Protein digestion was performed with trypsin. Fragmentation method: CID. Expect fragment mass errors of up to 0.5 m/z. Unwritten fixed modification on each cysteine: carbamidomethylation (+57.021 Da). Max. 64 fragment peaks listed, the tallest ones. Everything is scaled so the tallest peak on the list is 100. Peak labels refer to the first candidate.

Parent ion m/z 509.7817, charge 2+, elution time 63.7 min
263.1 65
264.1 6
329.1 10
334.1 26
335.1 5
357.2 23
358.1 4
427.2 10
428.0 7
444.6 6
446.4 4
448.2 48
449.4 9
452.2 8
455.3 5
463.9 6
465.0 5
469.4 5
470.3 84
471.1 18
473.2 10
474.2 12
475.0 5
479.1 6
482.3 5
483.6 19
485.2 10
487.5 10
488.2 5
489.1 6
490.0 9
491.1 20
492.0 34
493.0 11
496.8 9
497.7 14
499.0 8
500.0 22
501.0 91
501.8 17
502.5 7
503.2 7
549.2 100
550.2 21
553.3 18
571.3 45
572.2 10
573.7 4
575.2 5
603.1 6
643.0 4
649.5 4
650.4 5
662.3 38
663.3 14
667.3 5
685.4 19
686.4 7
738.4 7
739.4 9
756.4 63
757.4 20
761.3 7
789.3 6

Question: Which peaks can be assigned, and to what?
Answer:
263.1 → y2 +PF
334.1 → y3 +A
448.2 → y4 +N
549.2 → y5 +T
662.3 → y6 +L
761.3 → y7 +V
357.2 → b4
470.3 → b5 +L
571.3 → b6 +T
685.4 → b7 +N
756.4 → b8 +A
452.2 → b5-H2O
553.3 → b6-H2O
667.3 → b7-H2O
738.4 → b8-H2O
739.4 → b8-NH3
329.1 → a4
501.0 → precursor-H2O++
358.1 → b4 iso1
449.4 → y4 iso1
471.1 → b5 iso1
550.2 → y5 iso1
572.2 → b6 iso1
663.3 → y6 iso1
686.4 → b7 iso1
757.4 → b8 iso1

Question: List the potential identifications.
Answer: {"VSAVLTNAPF": "99%"}

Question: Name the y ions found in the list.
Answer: y2, y3, y4, y5, y6 and y7.